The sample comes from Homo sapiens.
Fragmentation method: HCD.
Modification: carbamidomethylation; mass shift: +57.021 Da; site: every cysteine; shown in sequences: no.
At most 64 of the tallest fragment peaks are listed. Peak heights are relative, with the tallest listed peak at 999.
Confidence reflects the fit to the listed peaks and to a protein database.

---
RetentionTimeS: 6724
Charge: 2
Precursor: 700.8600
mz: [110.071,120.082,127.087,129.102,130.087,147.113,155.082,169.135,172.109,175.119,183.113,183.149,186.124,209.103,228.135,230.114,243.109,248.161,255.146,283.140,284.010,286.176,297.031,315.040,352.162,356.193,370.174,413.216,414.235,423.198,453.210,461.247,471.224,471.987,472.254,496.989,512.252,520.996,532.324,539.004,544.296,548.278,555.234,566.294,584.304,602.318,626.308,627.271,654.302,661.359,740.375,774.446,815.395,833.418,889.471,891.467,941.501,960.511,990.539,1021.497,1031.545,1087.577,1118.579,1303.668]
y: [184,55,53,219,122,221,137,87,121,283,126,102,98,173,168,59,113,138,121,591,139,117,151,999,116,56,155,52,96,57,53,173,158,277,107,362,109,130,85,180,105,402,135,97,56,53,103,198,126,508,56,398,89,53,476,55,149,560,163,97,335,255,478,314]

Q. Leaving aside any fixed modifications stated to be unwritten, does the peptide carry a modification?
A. No, there is none to report.

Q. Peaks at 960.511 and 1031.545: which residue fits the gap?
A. The separation is 71.034, consistent with alanine (A) at residue mass 71.037.

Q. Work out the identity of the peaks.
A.
175.119  y1 +R
461.247  y5
548.278  y6 +S
661.359  y7 +L
774.446  y8 +I
889.471  y9 +D
960.511  y10 +A
1031.545  y11 +A
1118.579  y12 +S
1303.668  y14 +GQ
155.082  b2 +PG
283.140  b3 +Q
370.174  b4 +S
512.252  b6 +AA
627.271  b7 +D
352.162  b4-H2O
423.198  b5-H2O
127.087  a2
255.146  a3
230.114  internal SAA

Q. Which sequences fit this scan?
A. PGQSAADILSGAASR
Assignment confidence: 0.99
Not ruled out: none found

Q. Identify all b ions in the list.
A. b2, b3, b4, b6 and b7.

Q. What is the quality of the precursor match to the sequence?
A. -0.1 ppm, based on a calculated m/z of 700.8601.

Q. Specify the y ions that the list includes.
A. y1, y5, y6, y7, y8, y9, y10, y11, y12 and y14.